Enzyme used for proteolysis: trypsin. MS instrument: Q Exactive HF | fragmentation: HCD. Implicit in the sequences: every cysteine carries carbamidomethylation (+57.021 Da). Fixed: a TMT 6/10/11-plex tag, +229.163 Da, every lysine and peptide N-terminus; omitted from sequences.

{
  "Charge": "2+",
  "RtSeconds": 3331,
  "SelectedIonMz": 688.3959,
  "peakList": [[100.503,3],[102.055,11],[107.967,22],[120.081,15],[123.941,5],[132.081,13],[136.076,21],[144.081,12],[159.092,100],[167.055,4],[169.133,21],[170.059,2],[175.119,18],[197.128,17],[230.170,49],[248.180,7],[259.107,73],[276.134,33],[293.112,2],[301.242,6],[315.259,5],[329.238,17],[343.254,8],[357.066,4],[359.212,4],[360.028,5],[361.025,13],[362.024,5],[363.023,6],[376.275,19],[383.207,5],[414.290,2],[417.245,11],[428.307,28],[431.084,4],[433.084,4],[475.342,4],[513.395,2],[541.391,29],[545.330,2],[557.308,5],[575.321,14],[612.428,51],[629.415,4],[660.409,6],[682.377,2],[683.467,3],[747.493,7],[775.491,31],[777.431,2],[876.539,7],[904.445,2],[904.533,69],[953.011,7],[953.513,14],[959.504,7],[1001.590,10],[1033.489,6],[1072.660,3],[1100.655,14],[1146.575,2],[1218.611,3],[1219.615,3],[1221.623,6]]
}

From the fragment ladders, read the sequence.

In neutral form, the 2+ precursor at m/z 688.3959 has a mass of 1374.777 Da.

b ladder as read from the N-terminus, with a proton (1.007) as the base:
b1 329.238: +328.231 = V with the terminal +229.16
b2 428.307: +99.069 = V
b3 541.391: +113.084 = L/I
b4 612.428: +71.037 = A
b5 775.491: +163.063 = Y
b6 904.533: +129.042 = E
b7 1001.590: +97.057 = P
b8 1100.655: +99.065 = V
From the final b ion to the full peptide (MH+, water subtracted): 257.12 = tentatively A + W, or E + Q, order unknown

Result: VVLAYEPV[gap 257.12], incomplete where a mass is shown. L = Leu or Ile.

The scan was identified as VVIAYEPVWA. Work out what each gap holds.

Gap 257.12 -> WA (257.116)
Calculated mass 1374.775 Da; observed 1374.777 Da.

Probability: 99%
Fragment matches: E immonium = 102.055, Y immonium = 136.076, W immonium = 159.092, int(PV-28) = 169.133, int(PV) = 197.128, tag ion = 230.170, y2 = 276.134, int(YE) = 293.112, a1 = 301.242, b1 = 329.238, int(PVW) = 383.207, b2 = 428.307, a3 = 513.395, b3 = 541.391, b4 = 612.428, a5 = 747.493, b5 = 775.491, a6 = 876.539, b6 = 904.533, b7 = 1001.590, a8 = 1072.660, b8 = 1100.655